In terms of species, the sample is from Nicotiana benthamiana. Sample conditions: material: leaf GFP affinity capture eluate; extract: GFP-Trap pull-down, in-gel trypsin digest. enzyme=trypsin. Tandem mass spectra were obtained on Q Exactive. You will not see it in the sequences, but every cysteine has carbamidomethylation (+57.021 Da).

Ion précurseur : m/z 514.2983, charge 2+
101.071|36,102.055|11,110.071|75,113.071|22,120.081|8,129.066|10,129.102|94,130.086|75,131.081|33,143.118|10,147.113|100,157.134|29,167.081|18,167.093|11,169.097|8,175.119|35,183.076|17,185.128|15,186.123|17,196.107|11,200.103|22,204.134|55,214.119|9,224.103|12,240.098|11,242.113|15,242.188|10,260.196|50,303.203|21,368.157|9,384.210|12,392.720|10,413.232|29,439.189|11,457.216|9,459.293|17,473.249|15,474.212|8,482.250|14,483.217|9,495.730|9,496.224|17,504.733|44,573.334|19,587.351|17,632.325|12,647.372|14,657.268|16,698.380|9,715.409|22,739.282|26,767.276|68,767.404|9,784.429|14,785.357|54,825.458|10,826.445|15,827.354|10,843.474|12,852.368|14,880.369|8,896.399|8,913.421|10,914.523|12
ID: LAQQQAQIK (prob. 0.99)
Modified residues: none
Monoisotopic mass: 1026.5822 Da
Explained intensity: 35%
Cleavages seen: 6 of 8
Observed mass: 1026.582 Da
Residues the ladder does not order: L1-A2, A6-Q7
Peak labels: 101.071 imm(Q), 129.102 y1-H2O, 130.086 y1-NH3, 147.113 y1, 157.134 a2, 185.128 b2, 242.188 y2-H2O, 260.196 y2, 459.293 y4, 587.351 y5, 698.380 y6-NH3, 715.409 y6, 826.445 y7-NH3, 843.474 y7